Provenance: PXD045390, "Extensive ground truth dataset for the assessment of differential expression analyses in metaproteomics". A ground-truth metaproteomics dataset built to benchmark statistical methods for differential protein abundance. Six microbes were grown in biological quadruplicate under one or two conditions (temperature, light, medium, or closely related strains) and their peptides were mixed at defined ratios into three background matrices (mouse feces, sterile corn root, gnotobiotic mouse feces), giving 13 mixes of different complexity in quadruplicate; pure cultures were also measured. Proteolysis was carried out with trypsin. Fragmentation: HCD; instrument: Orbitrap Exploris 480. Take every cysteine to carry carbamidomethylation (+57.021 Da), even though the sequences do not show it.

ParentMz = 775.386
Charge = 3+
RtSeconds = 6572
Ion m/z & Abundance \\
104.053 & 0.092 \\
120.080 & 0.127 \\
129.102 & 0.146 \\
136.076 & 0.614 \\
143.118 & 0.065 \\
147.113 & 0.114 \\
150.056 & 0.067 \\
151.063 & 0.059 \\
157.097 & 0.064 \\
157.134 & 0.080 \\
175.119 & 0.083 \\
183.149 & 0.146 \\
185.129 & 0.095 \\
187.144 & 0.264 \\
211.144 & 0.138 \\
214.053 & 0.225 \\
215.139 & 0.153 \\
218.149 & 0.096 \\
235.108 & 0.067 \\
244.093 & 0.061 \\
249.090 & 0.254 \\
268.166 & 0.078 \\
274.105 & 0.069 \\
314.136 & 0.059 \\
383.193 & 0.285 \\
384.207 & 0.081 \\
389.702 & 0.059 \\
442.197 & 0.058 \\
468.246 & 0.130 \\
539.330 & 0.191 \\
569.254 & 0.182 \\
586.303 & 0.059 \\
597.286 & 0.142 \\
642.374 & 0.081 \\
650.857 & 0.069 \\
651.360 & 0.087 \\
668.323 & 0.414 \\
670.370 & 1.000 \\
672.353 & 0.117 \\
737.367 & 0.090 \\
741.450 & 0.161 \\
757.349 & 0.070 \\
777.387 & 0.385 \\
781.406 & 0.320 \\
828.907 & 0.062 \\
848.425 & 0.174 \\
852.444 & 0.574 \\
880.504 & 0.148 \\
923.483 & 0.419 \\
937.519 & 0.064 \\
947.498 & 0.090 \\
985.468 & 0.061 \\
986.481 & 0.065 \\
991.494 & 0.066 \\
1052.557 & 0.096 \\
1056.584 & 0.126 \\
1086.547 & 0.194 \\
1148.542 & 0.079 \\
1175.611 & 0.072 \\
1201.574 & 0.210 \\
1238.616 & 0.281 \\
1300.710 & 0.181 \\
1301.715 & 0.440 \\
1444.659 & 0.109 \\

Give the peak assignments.
immonium M at 104.053, y1-H2O at 129.102, immonium Y at 136.076, y1 at 147.113, int AL-CO at 157.134, int PL-CO at 183.149, int AL at 185.129, int PL at 211.144, y2 at 218.149, int YA at 235.108, int GDA at 244.093, int PLG at 268.166, int PLGD at 383.193, y4 at 468.246, b5 at 539.330, int PLGDAD at 569.254, y5 at 597.286, a6 at 642.374, y6 at 668.323, b6 at 670.370, y7 at 781.406, y8 at 852.444, b8 at 880.504, y9 at 923.483, b9 at 937.519, b10 at 1052.557, y10 at 1086.547, y11 at 1201.574, b12 at 1238.616, y14 at 1444.659

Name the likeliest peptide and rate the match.
#1 TRAPLMPLGDADYAALAESYAK: highly likely, 90%
Apparently also in the isolation window: EKWDLPTDYPMVAPAYAEAR/3 at m/z 775.04, with y1 at 175.119, y7 at 777.387, y8 at 848.425, y9 at 947.498, b8 at 985.468